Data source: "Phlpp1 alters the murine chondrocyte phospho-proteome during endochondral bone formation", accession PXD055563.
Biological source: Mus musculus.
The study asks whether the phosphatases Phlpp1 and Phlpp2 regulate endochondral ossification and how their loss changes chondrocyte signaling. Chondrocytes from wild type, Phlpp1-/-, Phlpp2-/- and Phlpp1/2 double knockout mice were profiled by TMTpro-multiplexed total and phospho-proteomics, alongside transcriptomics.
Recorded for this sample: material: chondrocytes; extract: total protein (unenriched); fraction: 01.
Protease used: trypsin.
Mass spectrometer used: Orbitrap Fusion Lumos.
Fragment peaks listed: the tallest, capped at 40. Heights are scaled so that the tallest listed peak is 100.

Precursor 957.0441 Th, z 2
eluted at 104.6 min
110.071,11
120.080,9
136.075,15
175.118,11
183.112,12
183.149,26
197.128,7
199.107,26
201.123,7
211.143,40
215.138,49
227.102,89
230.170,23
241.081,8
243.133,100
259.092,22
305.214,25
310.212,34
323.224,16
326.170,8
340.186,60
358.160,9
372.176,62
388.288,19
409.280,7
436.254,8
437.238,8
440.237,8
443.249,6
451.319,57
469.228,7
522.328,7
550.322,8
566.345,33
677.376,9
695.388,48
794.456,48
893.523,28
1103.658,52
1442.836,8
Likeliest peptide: IEEVPELPLVVEDK(tmtpro) 0.99
Modified residues: a TMTpro tag on K14
Chemical formula: C81[13C]7H146N16[15N]2O28
Monoisotopic mass: 1912.0730 Da
Bonds covered: 9 of 13
Precursor neutral mass: 1912.074 Da
Assigned peaks:
110.071,11 = ?
120.080,9 = ?
136.075,15 = ?
175.118,11 = ?
183.112,12 = ?
183.149,26 = int LP-CO
197.128,7 = int VP
199.107,26 = int PE-CO
201.123,7 = ?
211.143,40 = int LP
215.138,49 = a2
227.102,89 = int PE
230.170,23 = ?
241.081,8 = int EE-H2O
243.133,100 = b2
259.092,22 = int EE
305.214,25 = whole tag
310.212,34 = int PLV
323.224,16 = ?
326.170,8 = int EVP
340.186,60 = int PEL
358.160,9 = int EEV
372.176,62 = b3
388.288,19 = ?
409.280,7 = int PLVV
436.254,8 = ?
437.238,8 = int PELP
440.237,8 = ?
443.249,6 = ?
451.319,57 = y1
469.228,7 = ?
522.328,7 = ?
550.322,8 = int PELPL
566.345,33 = y2
677.376,9 = y3-H2O
695.388,48 = y3
794.456,48 = y4
893.523,28 = y5
1103.658,52 = y7
1442.836,8 = y10